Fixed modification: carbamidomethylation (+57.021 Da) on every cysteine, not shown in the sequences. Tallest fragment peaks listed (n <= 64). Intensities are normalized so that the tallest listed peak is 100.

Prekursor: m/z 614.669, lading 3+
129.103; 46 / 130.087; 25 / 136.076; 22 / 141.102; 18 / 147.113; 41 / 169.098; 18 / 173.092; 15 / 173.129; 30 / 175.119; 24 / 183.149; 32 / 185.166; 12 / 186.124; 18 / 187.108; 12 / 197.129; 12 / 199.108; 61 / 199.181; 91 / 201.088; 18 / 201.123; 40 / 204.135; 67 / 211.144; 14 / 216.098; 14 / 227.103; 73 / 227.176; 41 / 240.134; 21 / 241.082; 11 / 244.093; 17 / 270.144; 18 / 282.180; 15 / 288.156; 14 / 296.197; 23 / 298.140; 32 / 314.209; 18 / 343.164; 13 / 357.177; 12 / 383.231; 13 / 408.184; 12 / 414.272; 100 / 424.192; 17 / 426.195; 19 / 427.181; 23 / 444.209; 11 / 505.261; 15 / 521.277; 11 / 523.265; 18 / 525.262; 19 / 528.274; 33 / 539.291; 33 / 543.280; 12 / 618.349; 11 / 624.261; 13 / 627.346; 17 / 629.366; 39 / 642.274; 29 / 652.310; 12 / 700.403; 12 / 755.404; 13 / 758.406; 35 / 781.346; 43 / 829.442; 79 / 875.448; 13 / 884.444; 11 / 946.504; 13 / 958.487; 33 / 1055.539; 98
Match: IISLSSSVPEAESQPIGK (0.99)
Modified residues: none
Calculated mass: 1840.9782 Da
Explained intensity: 70%
Source protein: Protein cordon-bleu (COBL, O75128)
Protein's organism: Homo sapiens
Annotation: y4 = 414.272; y10 = 1055.539; a2 = 199.181; y8 = 829.442; int PE = 227.103; y2 = 204.135; int PE-CO = 199.108; y1-H2O = 129.103; b2 = 227.176; y1 = 147.113; int IS = 201.123; y6 = 629.366; y7 = 758.406; y9 = 958.487; y10²⁺ = 528.274; int PI-CO = 183.149; int PEA = 298.140; int IS-CO = 173.129; int PEAESQ = 642.274; y1-NH3 = 130.087; b3-H2O = 296.197; int PEAE = 427.181; int SLS-H2O = 270.144; int EA = 201.088; b3 = 314.209; y2-H2O = 186.124; int EA-CO = 173.092; int SQ = 216.098; int PI = 211.144; int SLS = 288.156; y2-NH3 = 187.108; int VP = 197.129

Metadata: The sample under study is from Homo sapiens. Recorded for this sample: material: cell line; strain: CAOV3. The sample was digested using trypsin. For these spectra the fragmentation method was HCD.